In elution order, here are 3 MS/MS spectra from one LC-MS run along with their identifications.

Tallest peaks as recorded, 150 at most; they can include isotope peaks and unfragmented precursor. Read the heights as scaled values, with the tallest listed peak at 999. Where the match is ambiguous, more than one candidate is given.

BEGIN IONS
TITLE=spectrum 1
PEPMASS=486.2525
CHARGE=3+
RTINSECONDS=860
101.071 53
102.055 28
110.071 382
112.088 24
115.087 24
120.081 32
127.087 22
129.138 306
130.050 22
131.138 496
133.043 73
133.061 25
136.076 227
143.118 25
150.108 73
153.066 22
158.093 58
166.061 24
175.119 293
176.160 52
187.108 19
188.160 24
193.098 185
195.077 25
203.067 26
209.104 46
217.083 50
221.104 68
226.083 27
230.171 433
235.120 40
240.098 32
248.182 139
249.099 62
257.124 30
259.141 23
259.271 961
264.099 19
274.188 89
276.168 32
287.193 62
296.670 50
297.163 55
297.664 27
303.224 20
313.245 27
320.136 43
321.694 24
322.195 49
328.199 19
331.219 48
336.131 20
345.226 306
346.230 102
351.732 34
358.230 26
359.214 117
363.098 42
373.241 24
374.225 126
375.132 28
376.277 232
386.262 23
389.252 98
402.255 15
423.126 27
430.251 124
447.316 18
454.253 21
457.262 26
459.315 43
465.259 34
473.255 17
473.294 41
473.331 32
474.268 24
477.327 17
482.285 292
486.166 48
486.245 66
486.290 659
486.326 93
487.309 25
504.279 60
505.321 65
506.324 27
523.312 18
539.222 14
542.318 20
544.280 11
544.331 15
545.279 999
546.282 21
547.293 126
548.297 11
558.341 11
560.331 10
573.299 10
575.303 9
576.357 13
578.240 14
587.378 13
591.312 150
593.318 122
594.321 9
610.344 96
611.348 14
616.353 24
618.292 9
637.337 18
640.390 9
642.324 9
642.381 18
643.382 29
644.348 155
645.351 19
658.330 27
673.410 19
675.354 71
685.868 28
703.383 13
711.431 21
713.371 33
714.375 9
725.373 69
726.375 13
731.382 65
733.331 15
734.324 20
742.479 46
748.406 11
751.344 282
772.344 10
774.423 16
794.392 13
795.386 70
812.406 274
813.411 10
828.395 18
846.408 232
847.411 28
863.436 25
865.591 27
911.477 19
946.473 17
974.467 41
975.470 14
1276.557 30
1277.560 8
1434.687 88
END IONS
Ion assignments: 175.119 (y1+ +R), 274.188 (y2+ +V), 345.226 (y3+ +A), 482.285 (y4+ +H), 610.344 (y5+ +Q), 725.373 (y6+ +D), 812.406 (y7+ +S), 911.477 (y8+ +V), 359.214 (b1+ +(+229.16)-E), 430.251 (b2+ +A), 545.279 (b3+ +D), 644.348 (b4+ +V), 731.382 (b5+ +S), 846.408 (b6+ +D), 974.467 (b7+ +Q), 158.093 (y1-NH3+), 328.199 (y3-NH3+), 465.259 (y4-NH3+), 593.318 (y5-NH3+), 297.163 (y5-NH3++), 794.392 (y7-H2O+), 713.371 (b5-H2O+), 828.395 (b6-H2O+), 331.219 (a1+), 402.255 (a2+), 616.353 (a4+), 703.383 (a5+), 946.473 (a7+), 187.108 (internal VS), 203.067 (internal SD), 209.104 (internal HA), 101.071 (imm(Q)), 102.055 (imm(E)), 110.071 (imm(H)), 112.088 (imm(R-NH3)), 230.171 (tag ion), 129.138 (reporter ion), 131.138 (reporter ion), 297.664 (y5-NH3++ isotope), 346.230 (y3+ isotope), 546.282 (b3+ isotope), 594.321 (y5-NH3+ isotope), 611.348 (y5+ isotope), 645.351 (b4+ isotope), 714.375 (b5-H2O+ isotope), 726.375 (y6+ isotope), 813.411 (y7+ isotope), 847.411 (b6+ isotope), 975.470 (b7+ isotope)
Likeliest peptide: (+229.16)-EADVSDQHAVR picked at isotope +1 (0.99)
PTMs: a TMT 6/10/11-plex tag on the N-terminus; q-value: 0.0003

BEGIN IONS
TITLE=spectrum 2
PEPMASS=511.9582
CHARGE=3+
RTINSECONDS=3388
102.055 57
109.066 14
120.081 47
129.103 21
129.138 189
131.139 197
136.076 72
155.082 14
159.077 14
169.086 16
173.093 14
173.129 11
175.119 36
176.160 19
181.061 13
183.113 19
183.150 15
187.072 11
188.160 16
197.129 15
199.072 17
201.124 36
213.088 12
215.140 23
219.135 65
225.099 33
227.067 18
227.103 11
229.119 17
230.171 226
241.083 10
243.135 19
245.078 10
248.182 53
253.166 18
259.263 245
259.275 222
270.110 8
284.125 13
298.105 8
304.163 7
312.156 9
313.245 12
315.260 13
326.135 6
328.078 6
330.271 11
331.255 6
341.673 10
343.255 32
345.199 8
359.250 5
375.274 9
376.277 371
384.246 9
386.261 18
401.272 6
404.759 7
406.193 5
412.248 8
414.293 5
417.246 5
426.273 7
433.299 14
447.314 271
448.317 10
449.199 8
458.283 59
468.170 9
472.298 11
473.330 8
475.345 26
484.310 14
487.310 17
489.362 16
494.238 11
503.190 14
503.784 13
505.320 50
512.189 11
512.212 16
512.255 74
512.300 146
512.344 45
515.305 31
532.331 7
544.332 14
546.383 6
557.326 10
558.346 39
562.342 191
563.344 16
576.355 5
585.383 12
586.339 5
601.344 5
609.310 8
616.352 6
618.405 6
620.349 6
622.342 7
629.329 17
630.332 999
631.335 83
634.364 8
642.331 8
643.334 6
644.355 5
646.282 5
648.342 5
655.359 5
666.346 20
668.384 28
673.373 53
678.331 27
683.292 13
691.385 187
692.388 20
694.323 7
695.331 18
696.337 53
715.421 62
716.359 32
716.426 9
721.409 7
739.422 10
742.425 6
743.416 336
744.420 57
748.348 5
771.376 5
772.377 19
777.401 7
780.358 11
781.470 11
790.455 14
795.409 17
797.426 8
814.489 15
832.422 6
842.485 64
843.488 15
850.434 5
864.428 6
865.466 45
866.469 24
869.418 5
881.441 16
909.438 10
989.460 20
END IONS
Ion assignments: 376.277 (y1+ +K(+229.16)), 447.314 (y2+ +A), 562.342 (y3+ +D), 691.385 (y4+ +E), 790.455 (y5+ +V), 343.255 (b1+ +(+229.16)-L), 458.283 (b2+ +D), 515.305 (b3+ +G), 630.332 (b4+ +D), 743.416 (b5+ +I), 842.485 (b6+ +V), 359.250 (y1-NH3+), 544.332 (y3-H2O+), 673.373 (y4-H2O+), 315.260 (a1+), 487.310 (a3+), 715.421 (a5+), 814.489 (a6+), 159.077 (internal DA-CO), 187.072 (internal DA), 201.124 (internal DI-CO), 227.067 (internal ED-H2O), 229.119 (internal DI), 245.078 (internal ED), 102.055 (imm(E)), 230.171 (tag ion), 129.138 (reporter ion), 131.139 (reporter ion), 448.317 (y2+ isotope), 563.344 (y3+ isotope), 631.335 (b4+ isotope), 692.388 (y4+ isotope), 716.426 (a5+ isotope), 744.420 (b5+ isotope), 843.488 (b6+ isotope)
Likeliest peptide: (+229.16)-LDGDIVEDAK(+229.16) picked at isotope +1 (0.99)
PTMs: a TMT 6/10/11-plex tag on the N-terminus and a TMT 6/10/11-plex tag on K10; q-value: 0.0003

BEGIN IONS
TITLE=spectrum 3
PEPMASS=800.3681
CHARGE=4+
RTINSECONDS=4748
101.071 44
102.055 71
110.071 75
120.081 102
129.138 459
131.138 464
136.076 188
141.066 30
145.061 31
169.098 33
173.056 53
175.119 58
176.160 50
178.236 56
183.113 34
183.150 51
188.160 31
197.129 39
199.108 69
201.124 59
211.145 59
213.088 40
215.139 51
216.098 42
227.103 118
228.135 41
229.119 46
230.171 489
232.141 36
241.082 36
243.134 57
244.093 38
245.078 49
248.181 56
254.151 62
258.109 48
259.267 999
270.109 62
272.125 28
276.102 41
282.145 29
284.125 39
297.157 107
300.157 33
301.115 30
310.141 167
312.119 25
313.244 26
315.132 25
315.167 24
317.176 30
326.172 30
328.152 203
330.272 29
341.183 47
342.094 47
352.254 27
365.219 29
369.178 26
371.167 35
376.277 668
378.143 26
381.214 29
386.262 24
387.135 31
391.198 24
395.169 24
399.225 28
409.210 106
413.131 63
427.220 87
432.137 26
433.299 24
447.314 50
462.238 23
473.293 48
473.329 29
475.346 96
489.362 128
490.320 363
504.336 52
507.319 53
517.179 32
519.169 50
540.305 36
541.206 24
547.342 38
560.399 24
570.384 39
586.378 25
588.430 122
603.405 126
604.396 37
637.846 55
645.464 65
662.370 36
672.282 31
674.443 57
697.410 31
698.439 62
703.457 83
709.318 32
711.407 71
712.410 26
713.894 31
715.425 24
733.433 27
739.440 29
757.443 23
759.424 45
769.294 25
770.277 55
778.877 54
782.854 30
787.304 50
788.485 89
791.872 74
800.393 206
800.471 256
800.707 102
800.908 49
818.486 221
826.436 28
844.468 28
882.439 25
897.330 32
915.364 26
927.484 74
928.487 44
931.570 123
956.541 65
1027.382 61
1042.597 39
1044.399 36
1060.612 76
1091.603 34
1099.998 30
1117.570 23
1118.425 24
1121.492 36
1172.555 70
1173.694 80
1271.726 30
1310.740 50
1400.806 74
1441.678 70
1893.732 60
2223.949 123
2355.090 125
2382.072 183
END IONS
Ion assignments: 376.277 (y1+ +K(+229.16)), 490.320 (y2+ +N), 603.405 (y3+ +L), 674.443 (y4+ +A), 788.485 (y5+ +N), 258.109 (b2+ +QE), 395.169 (b3+ +H), 672.282 (b5+ +YN), 787.304 (b6+ +D), 915.364 (b7+ +Q), 1044.399 (b8+ +E), 473.293 (y2-NH3+), 586.378 (y3-NH3+), 713.894 (y11-NH3++), 241.082 (b2-NH3+), 378.143 (b3-NH3+), 541.206 (b4-NH3+), 769.294 (b6-H2O+), 770.277 (b6-NH3+), 1027.382 (b8-NH3+), 101.071 (a1+), 315.132 (internal DAQ), 102.055 (imm(E)), 110.071 (imm(H)), 136.076 (imm(Y)), 230.171 (tag ion), 129.138 (reporter ion), 131.138 (reporter ion)
Likeliest peptide: QEHYNDQEYSDAQM(+15.99)QLEDAVNALNK(+229.16) (0.90)
PTMs: oxidation on M14 and a TMT 6/10/11-plex tag on K25; Precursor error: +0.7 ppm; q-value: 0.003

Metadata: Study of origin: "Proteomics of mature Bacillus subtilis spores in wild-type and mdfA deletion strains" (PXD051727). Species sampled: Bacillus subtilis PY79. The sample: strain: PY79; material: mature spores; extract: high pH reversed-phase peptide fraction; fraction: 1. Digestion was done with trypsin. Run on Orbitrap Fusion.